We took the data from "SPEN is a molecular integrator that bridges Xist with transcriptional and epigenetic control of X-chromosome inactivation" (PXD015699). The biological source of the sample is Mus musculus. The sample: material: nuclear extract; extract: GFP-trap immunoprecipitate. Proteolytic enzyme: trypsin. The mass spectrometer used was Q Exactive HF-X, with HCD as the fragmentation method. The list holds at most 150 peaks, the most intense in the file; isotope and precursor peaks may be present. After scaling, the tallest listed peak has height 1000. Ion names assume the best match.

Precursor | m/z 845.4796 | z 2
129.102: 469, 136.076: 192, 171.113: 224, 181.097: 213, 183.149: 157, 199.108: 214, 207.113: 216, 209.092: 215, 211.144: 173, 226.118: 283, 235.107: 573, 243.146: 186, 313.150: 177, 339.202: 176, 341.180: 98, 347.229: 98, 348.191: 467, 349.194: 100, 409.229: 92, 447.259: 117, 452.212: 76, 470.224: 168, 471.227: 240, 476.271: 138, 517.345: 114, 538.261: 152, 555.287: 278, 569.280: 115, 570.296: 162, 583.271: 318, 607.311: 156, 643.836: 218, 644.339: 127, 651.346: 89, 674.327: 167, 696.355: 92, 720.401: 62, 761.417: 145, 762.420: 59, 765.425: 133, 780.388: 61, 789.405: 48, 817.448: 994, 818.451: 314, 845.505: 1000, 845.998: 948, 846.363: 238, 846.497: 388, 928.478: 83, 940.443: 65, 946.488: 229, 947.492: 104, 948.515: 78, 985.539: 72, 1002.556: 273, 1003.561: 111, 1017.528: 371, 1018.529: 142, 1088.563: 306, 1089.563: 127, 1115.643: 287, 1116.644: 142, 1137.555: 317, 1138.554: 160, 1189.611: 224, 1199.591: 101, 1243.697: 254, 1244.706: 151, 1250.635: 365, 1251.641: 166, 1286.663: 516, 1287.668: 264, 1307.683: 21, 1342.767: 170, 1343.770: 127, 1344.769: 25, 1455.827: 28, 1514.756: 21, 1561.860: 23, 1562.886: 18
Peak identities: y4 (517.345) | y6 (761.417) | y8 (1002.556) | y9 (1115.643) | y10 (1243.697) | y11 (1342.767) | b2 (235.107) | b3 (348.191) | b4 (447.259) | y1-H2O (129.102) | y8-NH3 (985.539) | a2 (207.113) | immonium Y (136.076) | b3 iso1 (349.194) | y6 iso1 (762.420) | y8 iso1 (1003.561) | y9 iso1 (1116.644) | y10 iso1 (1244.706) | y11 iso1 (1343.770) | y11 iso2 (1344.769)
Putative peptide: AYIVQLQIEDLTRK, 0.99
Modified residues: none | Error: -0.9 ppm | Share of listed intensity explained: 24% | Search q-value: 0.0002 | Protein match: Splicing factor 1 (Sf1, Q64213) | Protein positions: 51-64 | Protein's organism: Mus musculus
Likely interfering peptide: NKPSQPLQEDLPTAAEPLMEVTK, 3+, precursor 846.10. Ions: b2 (243.146) | y3 (347.229) | y4 (476.271) | b5 (555.287) | y5 (607.311) | b7 (765.425) | y7 (817.448) | y8 (946.488) | y9 (1017.528) | y10 (1088.563) | b10 (1137.555) | y11 (1189.611) | b11 (1250.635) | y12 (1286.663)